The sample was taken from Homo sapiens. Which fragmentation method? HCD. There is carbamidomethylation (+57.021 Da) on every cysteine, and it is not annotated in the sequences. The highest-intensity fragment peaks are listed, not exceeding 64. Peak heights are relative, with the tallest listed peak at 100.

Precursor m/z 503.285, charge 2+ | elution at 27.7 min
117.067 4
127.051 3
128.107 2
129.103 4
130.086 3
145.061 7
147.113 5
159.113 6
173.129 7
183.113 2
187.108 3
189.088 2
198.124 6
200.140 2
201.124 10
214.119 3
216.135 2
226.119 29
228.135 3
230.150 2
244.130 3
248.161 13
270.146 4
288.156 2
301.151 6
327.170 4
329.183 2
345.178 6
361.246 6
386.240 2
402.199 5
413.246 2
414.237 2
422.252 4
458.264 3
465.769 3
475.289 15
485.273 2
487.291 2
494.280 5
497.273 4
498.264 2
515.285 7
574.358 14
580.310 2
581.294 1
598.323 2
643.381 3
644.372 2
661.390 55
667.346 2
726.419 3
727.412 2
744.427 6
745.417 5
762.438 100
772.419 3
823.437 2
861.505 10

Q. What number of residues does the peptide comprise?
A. Residues: 10.

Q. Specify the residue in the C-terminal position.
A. Lysine (K).

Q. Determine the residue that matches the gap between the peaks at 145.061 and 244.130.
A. The separation is 99.069, consistent with valine (V) at residue mass 99.068.

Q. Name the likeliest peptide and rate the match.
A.
#1 GSVTSVNLTK | 0.99

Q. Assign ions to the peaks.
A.
- y_1, 147.11
- y_2, 248.16
- y_3, 361.25
- y_4, 475.29
- y_5, 574.36
- y_6, 661.39
- y_7, 762.44
- y_8, 861.51
- b_2, 145.06
- b_3, 244.13
- b_4, 345.18
- y_1-H2O, 129.10
- y_1-NH3, 130.09
- y_2-H2O, 230.15
- y_4-NH3, 458.26
- y_6-H2O, 643.38
- y_7-H2O, 744.43
- y_7-NH3, 745.42
- y_8-H2O 2+, 422.25
- y_9-H2O 2+, 465.77
- b_2-H2O, 127.05
- b_3-H2O, 226.12
- b_4-H2O, 327.17
- a_2, 117.07
- a_3, 216.14
- precursor-H2O 2+, 494.28
- internal-SV-CO, 159.11
- internal-VT-CO, 173.13
- internal-VT-H2O, 183.11
- internal-SV, 187.11
- internal-TS, 189.09
- internal-NL-CO, 200.14
- internal-VT, 201.12
- internal-VN, 214.12
- internal-NL, 228.14
- internal-SVT-H2O, 270.15
- internal-SVT, 288.16
- internal-SVN, 301.15
- internal-NLT, 329.18
- internal-TSVN, 402.20
- internal-SVNL, 414.24

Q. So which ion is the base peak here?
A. m/z: 762.438 | Ion: y_7 | Description: the last 7 residues (TSVNLTK), charge 1+